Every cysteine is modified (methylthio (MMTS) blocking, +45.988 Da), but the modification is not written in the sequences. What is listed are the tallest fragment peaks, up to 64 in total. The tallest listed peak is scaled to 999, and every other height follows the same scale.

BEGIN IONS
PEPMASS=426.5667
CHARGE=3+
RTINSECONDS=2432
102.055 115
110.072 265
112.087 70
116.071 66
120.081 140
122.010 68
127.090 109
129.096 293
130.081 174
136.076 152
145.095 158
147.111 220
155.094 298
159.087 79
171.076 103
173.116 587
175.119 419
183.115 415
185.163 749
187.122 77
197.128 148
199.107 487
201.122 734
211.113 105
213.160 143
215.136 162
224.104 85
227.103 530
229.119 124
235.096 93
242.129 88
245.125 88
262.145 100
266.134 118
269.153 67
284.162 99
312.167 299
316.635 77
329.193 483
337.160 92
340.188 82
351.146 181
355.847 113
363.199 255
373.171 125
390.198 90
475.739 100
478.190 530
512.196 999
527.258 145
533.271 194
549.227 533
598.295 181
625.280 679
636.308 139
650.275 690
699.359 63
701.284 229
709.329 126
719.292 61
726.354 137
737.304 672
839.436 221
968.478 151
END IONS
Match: VLPEIQAHQDK
Reliability: almost certain, 99%
Not ruled out: none close
Elemental formula: C56H92N16O18
Error: +0.6 ppm
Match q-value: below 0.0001
Protein match: Rho GTPase-activating protein 17 (ARHGAP17, A0A8V0Z535)
Observed mass: 1276.678 Da
Residues the ladder does not order: V1-L2, Q9-D10
Fragment ions: 102.055 is imm. E; 110.072 is imm. H; 147.111 is y1; 185.163 is a2; 213.160 is b2; 355.847 is y9^3+; 373.171 is y3-NH3; 390.198 is y3; 475.739 is y8-H2O^2+; 527.258 is y4; 533.271 is y9^2+; 598.295 is y5; 709.329 is y6-NH3; 726.354 is y6; 839.436 is y7; 968.478 is y8
Probable co-eluting peptide: LSTACPGR, 2+, precursor 425.70. Ions: 175.119 is y1; 201.122 is b2; 329.193 is y3; 478.190 is y4; 549.227 is y5; 650.275 is y6; 737.304 is y7

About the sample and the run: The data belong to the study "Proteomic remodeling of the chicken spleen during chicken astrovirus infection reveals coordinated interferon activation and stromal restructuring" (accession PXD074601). Source organism: Gallus gallus. Conditions of this sample: strain: specific-pathogen-free White Leghorn; material: spleen; time: 4 days post-infection. Protease: trypsin. Instrument for these spectra: Q Exactive.